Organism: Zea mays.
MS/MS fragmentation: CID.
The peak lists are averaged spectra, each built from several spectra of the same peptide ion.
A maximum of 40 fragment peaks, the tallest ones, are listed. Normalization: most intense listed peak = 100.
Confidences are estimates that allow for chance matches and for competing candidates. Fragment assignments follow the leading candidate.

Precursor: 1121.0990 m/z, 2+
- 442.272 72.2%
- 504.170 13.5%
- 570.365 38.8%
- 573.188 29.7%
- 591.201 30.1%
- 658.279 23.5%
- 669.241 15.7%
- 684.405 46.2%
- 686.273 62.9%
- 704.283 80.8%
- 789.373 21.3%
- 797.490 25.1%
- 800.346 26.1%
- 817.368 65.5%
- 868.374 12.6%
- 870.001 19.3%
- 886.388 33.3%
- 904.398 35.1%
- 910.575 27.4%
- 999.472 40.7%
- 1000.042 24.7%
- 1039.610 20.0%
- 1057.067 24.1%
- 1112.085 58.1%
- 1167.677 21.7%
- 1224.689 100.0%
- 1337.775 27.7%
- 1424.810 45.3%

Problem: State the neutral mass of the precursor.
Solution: 2240.183 Da, which is the difference m/z − 1.00728 multiplied by 2.

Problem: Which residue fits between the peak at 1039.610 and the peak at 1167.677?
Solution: The gap equals 128.067 and corresponds to glutamine (Q), which has a residue mass of 128.059.

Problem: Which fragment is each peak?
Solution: 442.272: y4 | 570.365: y5 +K | 684.405: y6 +N | 797.490: y7 +L | 910.575: y8 +L | 1039.610: y9 +E | 1167.677: y10 +Q | 1224.689: y11 +G | 1337.775: y12 +I | 1424.810: y13 +S | 504.170: b4 | 591.201: b5 +S | 704.283: b6 +L | 817.368: b7 +I | 904.398: b8 +S | 573.188: b5-H2O | 686.273: b6-H2O | 800.346: b7-NH3 | 886.388: b8-H2O | 999.472: b9-H2O | 789.373: a7 | 1112.085: p-H2O++

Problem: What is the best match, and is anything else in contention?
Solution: ENMESLISIGQELLNKPVAR (99%)

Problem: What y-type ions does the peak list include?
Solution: y4, y5, y6, y7, y8, y9, y10, y11, y12 and y13.